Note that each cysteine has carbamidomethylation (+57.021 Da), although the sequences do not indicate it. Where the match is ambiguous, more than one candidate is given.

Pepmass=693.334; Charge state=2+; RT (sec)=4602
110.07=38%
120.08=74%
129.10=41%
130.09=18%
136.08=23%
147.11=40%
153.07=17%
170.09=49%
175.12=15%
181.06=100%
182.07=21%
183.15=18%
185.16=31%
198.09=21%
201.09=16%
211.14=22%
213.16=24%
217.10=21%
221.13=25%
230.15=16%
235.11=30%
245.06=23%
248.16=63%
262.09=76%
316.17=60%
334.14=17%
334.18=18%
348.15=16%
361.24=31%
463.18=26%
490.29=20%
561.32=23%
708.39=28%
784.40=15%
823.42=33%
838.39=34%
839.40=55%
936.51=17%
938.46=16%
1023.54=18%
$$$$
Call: NM(+15.99)TSLDFAEITK
How sure: 99%
PTMs: oxidation on M2
Elemental formula: C59H96N14O22S
Matched intensity: 48%
Backbone bonds with an ion: 10 of 11
Observed mass: 1384.653 Da
Order not shown by the fragments: N1-M2
Interpreted peaks: 120.08 imm(F), 129.10 y1-H2O, 130.09 y1-NH3, 147.11 y1, 198.09 b2-CH4SO, 230.15 y2-H2O, 245.06 b2-NH3, 248.16 y2, 262.09 b2, 334.14 DFA internal, 348.15 FAE internal, 361.24 y3, 463.18 DFAE internal, 490.29 y4, 561.32 y5, 708.39 y6, 823.42 y7, 936.51 y8, 1023.54 y9

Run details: Biological source: Staphylococcus aureus. Protease used: trypsin. Mass spectrometer: Q Exactive HF.